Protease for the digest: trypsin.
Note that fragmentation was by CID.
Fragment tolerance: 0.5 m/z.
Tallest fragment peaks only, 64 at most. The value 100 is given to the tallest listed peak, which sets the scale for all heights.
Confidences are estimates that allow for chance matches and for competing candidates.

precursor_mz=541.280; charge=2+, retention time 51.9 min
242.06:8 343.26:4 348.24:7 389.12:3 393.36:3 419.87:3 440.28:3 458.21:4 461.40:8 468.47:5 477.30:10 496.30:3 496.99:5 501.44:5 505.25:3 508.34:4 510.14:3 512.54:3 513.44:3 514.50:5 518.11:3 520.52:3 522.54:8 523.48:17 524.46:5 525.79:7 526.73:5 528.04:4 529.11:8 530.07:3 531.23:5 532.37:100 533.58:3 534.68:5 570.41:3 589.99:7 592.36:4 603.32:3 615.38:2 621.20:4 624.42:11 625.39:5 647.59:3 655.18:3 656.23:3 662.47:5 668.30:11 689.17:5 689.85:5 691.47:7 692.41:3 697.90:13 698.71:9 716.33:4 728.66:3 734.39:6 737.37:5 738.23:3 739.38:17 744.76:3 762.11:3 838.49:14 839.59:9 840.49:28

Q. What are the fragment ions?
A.
- y3 +NSK, 348.24
- y4 +L, 461.40
- y5 +Y, 624.42
- y6 +D, 739.38
- y7 +T, 840.49
- y8 2+ +L, 477.30
- b4, 343.26
- b5 +D, 458.21
- b7 +YL, 734.39
- b5-H2O, 440.28
- b6-H2O, 603.32
- p-H2O 2+, 532.37
- y5 isotope, 625.39

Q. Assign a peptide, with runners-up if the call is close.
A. AGLTDYLNSK
Certainty: 99%